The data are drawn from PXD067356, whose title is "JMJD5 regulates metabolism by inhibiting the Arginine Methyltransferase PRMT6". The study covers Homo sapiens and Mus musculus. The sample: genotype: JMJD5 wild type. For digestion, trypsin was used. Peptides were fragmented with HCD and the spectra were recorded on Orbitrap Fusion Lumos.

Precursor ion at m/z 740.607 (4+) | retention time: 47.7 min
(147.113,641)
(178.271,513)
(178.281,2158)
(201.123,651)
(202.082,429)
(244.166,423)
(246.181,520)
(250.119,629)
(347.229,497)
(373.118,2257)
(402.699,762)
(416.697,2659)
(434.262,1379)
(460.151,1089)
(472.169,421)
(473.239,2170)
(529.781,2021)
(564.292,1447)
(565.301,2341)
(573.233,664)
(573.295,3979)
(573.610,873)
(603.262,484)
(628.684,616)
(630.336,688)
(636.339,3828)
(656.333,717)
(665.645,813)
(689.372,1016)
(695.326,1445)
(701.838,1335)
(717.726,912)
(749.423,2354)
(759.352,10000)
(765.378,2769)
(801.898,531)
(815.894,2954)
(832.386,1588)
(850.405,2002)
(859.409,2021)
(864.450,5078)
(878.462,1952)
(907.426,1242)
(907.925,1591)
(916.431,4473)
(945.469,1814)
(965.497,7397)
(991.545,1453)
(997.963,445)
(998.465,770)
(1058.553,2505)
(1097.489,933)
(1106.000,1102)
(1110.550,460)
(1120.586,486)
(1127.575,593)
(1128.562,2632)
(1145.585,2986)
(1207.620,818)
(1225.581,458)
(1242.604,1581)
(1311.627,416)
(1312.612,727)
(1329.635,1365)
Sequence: RNFNYHILSPC(cam)DLSNYTDLAMSTVK
Certainty: confident, 99%
PTMs: carbamidomethylation on C11; Chemical formula: C129H199N35O41S2; Calculated mass: 2958.4004 Da; Bonds covered: 19 of 24; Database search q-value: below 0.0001; Observed mass: 2958.399 Da; Residues whose order the peaks leave open: R1-Y5, P10-C11
Marked peaks: 759.35: b12 2+ | 965.50: y9 | 864.45: y8 | 916.43: b15 2+ | 573.30: b9 2+ | 636.34: y6 | 1145.59: b9 | 815.89: b13 2+ | 416.70: b6 2+ | 1128.56: y10 | 1058.55: b8 | 749.42: y7 | 565.30: y5 | 373.12: internal PC(cam)D | 473.24: b7 2+ | 529.78: b8 2+ | 859.41: b14 2+ | 850.41: b14-H2O 2+ | 945.47: b7 | 907.93: y16 2+ | 832.39: b6 | 1242.60: y11 | 564.29: b9-H2O 2+ | 695.33: b5 | 434.26: y4 | 1329.64: y12 | 701.84: b11 2+ | 907.43: b15-H2O 2+ | 1106.00: b18 2+ | 460.15: internal SPC(cam)D | 1097.49: b18-NH3 2+ | 665.65: b16 3+ | 998.47: b16 2+ 13C | 1312.61: y12-NH3 | 573.23: internal PC(cam)DLS | 201.12: internal LS | 147.11: y1 | 1127.58: b9-H2O | 246.18: y2 | 347.23: y3 | 1110.55: y10-H2O | 1225.58: y11-NH3 | 997.96: b16 2+ | 202.08: internal SN | 1311.63: y12-H2O